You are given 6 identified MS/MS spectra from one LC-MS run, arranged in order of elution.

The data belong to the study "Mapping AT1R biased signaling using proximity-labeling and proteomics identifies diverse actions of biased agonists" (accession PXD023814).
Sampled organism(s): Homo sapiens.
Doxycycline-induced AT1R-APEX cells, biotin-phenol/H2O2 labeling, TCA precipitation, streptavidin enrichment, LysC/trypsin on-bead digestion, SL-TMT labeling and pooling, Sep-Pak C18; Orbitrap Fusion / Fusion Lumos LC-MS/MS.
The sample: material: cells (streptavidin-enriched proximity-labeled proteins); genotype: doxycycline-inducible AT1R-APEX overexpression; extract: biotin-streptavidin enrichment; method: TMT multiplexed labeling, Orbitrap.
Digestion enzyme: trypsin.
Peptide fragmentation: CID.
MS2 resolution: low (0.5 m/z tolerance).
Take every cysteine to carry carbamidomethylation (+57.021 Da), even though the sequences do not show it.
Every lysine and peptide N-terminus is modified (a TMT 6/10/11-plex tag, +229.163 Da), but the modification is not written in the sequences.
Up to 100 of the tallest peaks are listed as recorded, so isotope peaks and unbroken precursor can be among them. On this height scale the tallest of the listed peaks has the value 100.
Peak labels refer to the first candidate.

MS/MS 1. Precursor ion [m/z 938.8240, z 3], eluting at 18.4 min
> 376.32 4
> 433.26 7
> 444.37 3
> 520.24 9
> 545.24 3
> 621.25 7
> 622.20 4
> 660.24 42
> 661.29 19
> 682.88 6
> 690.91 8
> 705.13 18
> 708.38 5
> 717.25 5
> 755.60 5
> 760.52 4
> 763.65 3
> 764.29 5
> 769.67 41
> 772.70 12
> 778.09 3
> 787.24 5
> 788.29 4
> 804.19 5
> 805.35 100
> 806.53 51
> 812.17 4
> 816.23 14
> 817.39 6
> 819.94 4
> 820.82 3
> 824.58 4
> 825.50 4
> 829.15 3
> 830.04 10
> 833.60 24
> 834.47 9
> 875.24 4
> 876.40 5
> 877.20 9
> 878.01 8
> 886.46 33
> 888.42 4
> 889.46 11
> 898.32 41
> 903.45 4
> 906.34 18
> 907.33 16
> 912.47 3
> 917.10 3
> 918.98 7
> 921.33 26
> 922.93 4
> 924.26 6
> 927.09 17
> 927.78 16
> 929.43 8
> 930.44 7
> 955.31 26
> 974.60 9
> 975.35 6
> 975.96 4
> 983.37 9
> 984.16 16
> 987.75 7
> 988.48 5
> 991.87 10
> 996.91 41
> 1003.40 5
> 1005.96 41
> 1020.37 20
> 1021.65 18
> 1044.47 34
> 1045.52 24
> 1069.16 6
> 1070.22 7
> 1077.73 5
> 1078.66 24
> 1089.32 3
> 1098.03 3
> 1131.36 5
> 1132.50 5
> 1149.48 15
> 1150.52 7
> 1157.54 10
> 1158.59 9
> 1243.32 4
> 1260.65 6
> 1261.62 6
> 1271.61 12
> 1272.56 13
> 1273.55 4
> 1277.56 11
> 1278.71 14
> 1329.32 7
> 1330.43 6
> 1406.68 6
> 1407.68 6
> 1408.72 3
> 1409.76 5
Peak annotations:
ion	m/z
y1	376.32
y2	433.26
y3	520.24
y4	621.25
y5	708.38
y6	805.35
y7	906.34
y8	1020.37
y9	1149.48
y10	1277.56
y11	1406.68
y12^2+	772.70
b3	545.24
b4	660.24
b5	717.25
b6	816.23
b7	929.43
b8	1044.47
b9	1157.54
b10	1271.61
b11^2+	705.13
b12^2+	769.67
b13^2+	833.60
b14^2+	898.32
b15^2+	955.31
b16^2+	1005.96
y7-H2O	888.42
y8-NH3	1003.40
y9-NH3	1132.50
b16-H2O^2+ or b16-NH3^2+	996.91
b4 isotope	661.29
y6 isotope	806.53
b6 isotope	817.39
b8 isotope	1045.52
y9 isotope	1150.52
b9 isotope	1158.59
y11 isotope	1407.68
Best hit: TLTDGVLDINHEQENTPSTSGK [very strong, 99%]
Molecular formula: C113[13C]8H198N30[15N]2O44
Share of listed intensity explained: 60%
Species: Homo sapiens
Observed mass: 2813.450 Da
Order not fixed by the main ion series: T1-T3

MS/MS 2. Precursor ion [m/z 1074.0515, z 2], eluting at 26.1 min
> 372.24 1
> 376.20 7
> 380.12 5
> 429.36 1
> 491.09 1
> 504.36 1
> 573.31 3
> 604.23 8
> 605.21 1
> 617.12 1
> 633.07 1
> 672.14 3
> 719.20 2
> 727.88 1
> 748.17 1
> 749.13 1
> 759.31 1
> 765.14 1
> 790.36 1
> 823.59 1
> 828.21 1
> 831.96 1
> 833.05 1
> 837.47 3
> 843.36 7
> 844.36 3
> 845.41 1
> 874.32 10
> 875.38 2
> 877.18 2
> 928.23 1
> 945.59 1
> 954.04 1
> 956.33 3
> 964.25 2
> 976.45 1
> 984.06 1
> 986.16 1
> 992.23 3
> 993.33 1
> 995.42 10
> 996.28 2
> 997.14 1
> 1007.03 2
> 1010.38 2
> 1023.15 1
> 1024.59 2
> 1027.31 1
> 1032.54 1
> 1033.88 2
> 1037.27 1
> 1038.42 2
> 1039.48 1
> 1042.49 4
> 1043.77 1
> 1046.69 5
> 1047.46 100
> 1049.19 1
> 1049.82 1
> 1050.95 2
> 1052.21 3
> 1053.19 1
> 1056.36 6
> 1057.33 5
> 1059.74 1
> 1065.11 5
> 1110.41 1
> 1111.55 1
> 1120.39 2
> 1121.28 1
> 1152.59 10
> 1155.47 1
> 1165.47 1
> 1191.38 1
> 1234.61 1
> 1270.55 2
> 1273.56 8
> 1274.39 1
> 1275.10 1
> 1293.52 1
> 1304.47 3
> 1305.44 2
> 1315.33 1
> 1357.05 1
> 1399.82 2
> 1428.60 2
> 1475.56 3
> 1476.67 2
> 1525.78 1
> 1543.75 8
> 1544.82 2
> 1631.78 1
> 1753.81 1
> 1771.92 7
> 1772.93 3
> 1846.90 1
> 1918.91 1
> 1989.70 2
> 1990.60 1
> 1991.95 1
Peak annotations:
ion	m/z
y1	376.20
y3	604.23
y4	719.20
y6	995.42
y8	1273.56
y10	1475.56
b5	573.31
b6	672.14
b8	874.32
b10	1152.59
b13	1543.75
b15	1771.92
p-H2O^2+	1065.11
y3 isotope	605.21
b8 isotope	875.38
y6 isotope	996.28
y8 isotope	1274.39
y10 isotope	1476.67
b13 isotope	1544.82
b15 isotope	1772.93
Best hit: AAGSGVSDYDYLDLDK [very strong, 99%]
Molecular formula: C89[13C]8H149N19[15N]2O33
Share of listed intensity explained: 29%
Species: Homo sapiens
Observed mass: 2146.088 Da
Order not fixed by the main ion series: A1-G5, S7-D8, Y9-D10, Y11-L12, L14-D15

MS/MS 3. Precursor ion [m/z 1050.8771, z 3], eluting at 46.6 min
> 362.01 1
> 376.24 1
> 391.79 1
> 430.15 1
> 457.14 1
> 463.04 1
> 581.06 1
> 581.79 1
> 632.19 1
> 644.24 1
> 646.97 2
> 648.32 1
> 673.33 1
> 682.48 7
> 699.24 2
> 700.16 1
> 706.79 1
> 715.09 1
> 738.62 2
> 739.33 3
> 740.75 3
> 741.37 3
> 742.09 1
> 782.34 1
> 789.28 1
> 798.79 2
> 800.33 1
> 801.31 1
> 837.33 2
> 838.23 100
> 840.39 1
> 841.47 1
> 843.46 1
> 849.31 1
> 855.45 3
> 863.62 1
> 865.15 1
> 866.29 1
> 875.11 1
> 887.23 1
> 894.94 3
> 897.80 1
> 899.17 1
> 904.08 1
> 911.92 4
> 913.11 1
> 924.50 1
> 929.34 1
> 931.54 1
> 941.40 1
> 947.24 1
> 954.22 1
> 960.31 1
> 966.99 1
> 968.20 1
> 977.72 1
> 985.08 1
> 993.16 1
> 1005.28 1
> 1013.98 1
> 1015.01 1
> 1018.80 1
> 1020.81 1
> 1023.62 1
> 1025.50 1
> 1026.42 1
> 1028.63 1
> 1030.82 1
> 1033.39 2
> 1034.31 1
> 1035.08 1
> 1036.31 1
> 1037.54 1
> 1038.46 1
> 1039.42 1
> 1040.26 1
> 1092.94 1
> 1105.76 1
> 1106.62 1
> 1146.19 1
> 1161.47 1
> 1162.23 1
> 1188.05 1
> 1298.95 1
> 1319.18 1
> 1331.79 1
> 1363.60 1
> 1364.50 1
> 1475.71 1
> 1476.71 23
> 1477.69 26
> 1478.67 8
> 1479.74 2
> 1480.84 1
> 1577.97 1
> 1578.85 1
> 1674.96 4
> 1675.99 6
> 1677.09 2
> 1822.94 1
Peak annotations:
ion	m/z
y11^2+	740.75
y13	1674.96
y13^2+	838.23
y14^2+	894.94
b10^2+	646.97
b12	1476.71
b12^2+	739.33
Best hit: AEPTATMDDMALPPPPPELLSDQQK [strong, 90%]
Molecular formula: C132[13C]8H226N30[15N]2O45S2
Share of listed intensity explained: 53%
Species: Homo sapiens
Observed mass: 3149.609 Da
Order not fixed by the main ion series: A1-M10, P15-K25

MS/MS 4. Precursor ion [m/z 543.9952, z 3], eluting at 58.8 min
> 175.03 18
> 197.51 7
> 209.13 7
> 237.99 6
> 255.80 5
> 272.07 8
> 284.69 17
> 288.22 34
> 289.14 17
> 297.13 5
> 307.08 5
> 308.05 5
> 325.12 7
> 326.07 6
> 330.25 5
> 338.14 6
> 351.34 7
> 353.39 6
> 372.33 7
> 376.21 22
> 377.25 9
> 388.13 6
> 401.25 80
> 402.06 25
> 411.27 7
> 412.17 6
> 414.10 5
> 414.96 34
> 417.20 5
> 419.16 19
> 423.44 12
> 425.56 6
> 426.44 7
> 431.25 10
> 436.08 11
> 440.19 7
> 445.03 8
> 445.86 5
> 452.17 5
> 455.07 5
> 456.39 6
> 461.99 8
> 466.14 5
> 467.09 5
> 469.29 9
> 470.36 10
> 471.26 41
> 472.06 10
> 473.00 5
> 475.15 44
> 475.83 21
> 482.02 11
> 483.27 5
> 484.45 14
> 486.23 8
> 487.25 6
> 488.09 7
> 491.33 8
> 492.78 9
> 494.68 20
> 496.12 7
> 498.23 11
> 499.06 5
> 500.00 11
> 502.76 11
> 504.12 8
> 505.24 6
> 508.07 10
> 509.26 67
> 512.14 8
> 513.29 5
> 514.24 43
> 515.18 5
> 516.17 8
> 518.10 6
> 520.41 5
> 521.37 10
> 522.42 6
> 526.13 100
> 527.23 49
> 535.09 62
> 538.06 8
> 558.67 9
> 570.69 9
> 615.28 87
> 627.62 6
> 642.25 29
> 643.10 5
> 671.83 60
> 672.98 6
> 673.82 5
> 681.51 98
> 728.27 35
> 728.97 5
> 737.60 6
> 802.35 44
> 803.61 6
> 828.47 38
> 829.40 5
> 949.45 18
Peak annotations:
ion	m/z
y1	175.03
y2	288.22
y3	401.25
y4	514.24
y5	642.25
y6	802.35
y7	949.45
y7^2+	475.15
b2	471.26
b4	681.51
b5	828.47
b5^2+	414.96
b6^2+	494.68
b7^2+	558.67
b8^2+	615.28
b9^2+	671.83
b10^2+	728.27
a1	330.25
p-H2O^3+	538.06
y3 isotope	402.06
y4 isotope	515.18
y5 isotope	643.10
b5 isotope	829.40
Best hit: QLPIFCQLILR [very strong, 99%]
Molecular formula: C73[13C]4H129N18[15N]O17S
Share of listed intensity explained: 48%
Species: Homo sapiens
Observed mass: 1628.964 Da
Order not fixed by the main ion series: Q1-L2, P3-I4

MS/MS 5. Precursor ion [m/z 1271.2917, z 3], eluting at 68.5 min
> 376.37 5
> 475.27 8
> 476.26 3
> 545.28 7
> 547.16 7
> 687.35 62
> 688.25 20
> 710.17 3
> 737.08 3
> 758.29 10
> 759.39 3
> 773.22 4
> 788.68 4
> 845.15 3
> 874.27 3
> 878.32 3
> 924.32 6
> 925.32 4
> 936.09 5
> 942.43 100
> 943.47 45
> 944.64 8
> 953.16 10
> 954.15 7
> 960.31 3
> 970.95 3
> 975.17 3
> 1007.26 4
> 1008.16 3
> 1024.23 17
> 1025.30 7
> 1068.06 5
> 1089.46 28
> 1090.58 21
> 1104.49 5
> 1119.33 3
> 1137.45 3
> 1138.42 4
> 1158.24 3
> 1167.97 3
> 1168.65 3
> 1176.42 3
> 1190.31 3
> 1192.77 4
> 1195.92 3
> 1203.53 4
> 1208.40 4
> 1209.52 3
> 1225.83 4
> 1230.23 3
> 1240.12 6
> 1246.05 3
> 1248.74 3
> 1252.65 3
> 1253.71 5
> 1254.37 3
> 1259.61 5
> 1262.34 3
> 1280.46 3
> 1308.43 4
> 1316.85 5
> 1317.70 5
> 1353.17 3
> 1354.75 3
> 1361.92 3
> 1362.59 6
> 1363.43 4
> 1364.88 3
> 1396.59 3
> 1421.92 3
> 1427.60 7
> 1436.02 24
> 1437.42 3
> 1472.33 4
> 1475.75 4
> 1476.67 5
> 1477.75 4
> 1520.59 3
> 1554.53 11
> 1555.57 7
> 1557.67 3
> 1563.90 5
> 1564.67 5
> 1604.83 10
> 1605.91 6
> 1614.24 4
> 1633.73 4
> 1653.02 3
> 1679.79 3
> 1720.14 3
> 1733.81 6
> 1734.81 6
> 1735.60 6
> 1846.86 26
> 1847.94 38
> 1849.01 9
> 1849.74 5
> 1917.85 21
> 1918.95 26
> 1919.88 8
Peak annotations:
ion	m/z
y2	475.27
y4	687.35
y5	758.29
y7	942.43
y8	1089.46
y12	1564.67
b3	547.16
b11	1475.75
b12	1604.83
b13	1733.81
b14	1846.86
b15	1917.85
b19^2+	1167.97
b23^2+	1436.02
b26-H2O^2+ or b26-NH3^2+	1554.53
y2 isotope	476.26
y4 isotope	688.25
y5 isotope	759.39
y7 isotope	943.47
y8 isotope	1090.58
b11 isotope	1476.67
b12 isotope	1605.91
b13 isotope	1734.81
b15 isotope	1918.95
Best hit: IGFPETTEEELEEIASENSDCIFPSAPDVK [very strong, 99%]
Molecular formula: C161[13C]8H261N35[15N]2O60S
Share of listed intensity explained: 56%
Species: Homo sapiens
Observed mass: 3810.853 Da
Order not fixed by the main ion series: I1-F3, P4-L11, S16-N18, D20-I22, P24-S25, P27-D28, V29-K30

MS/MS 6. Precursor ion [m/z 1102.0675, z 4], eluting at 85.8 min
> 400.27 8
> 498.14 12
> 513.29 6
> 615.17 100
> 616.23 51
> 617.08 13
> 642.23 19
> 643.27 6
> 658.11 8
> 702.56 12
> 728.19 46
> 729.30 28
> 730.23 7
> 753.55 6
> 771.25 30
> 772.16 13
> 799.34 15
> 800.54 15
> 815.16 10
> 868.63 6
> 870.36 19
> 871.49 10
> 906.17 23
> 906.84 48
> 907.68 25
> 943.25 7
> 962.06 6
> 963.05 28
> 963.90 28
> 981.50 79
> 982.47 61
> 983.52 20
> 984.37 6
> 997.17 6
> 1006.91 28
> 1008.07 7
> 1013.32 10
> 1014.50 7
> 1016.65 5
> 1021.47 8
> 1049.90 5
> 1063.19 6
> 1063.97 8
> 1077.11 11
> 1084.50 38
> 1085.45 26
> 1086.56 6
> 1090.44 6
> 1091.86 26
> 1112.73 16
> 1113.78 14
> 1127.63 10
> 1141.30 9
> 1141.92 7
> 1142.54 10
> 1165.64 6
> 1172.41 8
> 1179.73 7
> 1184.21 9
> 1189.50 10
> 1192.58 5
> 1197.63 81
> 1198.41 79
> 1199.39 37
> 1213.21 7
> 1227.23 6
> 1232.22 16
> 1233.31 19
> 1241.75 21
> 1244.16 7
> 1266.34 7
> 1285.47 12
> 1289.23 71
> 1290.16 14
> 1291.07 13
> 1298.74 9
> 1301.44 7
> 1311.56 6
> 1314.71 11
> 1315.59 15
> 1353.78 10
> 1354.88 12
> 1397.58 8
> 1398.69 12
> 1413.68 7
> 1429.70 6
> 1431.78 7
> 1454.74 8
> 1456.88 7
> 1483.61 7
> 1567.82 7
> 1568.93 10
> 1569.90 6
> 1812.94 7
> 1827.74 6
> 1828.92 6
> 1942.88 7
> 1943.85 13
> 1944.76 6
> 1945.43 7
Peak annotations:
ion	m/z
y5	615.17
y6	728.19
y7	799.34
y8	870.36
y12	1314.71
y13	1429.70
y17^2+	906.84
y18^2+	963.05
y20^2+	1063.19
y21^2+	1091.86
b3	513.29
b4	642.23
b5	771.25
b7	981.50
b9	1165.64
b15	1827.74
b16	1942.88
b18^2+	1077.11
b20^2+	1141.30
b21^2+	1197.63
y15-H2O	1567.82
y24^2+ or b22-H2O^2+	1232.22
b11 or y26^2+	1353.78
y5 isotope	616.23
b4 isotope	643.27
y6 isotope	729.30
b5 isotope	772.16
y8 isotope	871.49
b7 isotope	982.47
b15 isotope	1828.92
Best hit: GILEEPLPSTSSEEEDPLAGISLPEGVDPSFLAALPDDIR [very strong, 99%]
Molecular formula: C192[13C]4H311N44[15N]O69
Share of listed intensity explained: 46%
Species: Homo sapiens
Observed mass: 4404.241 Da
Order not fixed by the main ion series: G1-L3, P6-L7, P8-S9, T10-E15, P17-L18, P24-V27, P29-L32, P36-R40